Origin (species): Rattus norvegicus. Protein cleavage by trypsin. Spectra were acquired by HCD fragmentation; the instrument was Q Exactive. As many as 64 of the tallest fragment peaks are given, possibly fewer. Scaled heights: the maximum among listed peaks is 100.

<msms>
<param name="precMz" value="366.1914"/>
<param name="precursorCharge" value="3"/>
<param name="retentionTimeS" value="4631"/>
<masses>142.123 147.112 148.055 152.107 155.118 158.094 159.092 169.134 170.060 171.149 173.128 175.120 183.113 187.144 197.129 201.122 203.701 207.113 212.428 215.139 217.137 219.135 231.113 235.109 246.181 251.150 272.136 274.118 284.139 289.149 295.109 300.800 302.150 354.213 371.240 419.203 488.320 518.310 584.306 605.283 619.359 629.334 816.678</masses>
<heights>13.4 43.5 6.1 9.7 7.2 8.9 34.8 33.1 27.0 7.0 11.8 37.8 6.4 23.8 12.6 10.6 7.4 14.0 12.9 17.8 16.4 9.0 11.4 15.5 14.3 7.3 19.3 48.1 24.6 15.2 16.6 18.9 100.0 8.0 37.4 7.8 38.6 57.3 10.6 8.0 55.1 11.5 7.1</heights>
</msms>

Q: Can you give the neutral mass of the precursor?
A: Applying (m/z − 1.00728) × 3 yields 1095.552 Da.

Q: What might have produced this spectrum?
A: DRFWM(+15.99)VVK (99%)

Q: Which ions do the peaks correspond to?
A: 147.112 = y1+, 159.092 = immonium W, 173.128 = y3++, 246.181 = y2+, 272.136 = b2+, 419.203 = b3+, 605.283 = b4+

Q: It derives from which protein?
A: Mitochondrial amidoxime reducing component 2 (Mtarc2, O88994), residues 90 to 97.

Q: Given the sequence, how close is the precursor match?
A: With a calculated m/z of 366.1918, the error comes to -1.1 ppm.

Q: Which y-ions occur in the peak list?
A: y1, y2 and y3.